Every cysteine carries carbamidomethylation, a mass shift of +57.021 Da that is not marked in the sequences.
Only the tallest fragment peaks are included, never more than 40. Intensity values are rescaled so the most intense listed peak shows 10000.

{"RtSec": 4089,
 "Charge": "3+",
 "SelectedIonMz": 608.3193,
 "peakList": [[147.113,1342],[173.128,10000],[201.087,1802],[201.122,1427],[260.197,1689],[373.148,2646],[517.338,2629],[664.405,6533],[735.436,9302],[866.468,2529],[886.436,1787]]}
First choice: TVDWALAEAMAFGSLLK, 99%
Modified residues: none
Theoretical neutral mass: 1821.9335 Da
Intensity explained: 100%
Backbone bonds with an ion: 8 of 16
Residues whose order the peaks leave open: T1-V2, D3-E8, G13-L15
Fragment assignments: 147.11 [y_1] | 260.20 [y_2] | 517.34 [y_5] | 664.41 [y_6] | 735.44 [y_7] | 866.47 [y_8] | 201.12 [b_2] | 886.44 [b_8] | 173.13 [a_2] | 201.09 [AE internal] | 373.15 [DWA internal]

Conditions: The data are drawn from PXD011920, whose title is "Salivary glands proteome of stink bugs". Sample details: material: salivary glands (mature females); extract: soluble protein, trypsin digest. Peptides were produced with trypsin as the protease. Instrument for these spectra: Q Exactive Plus.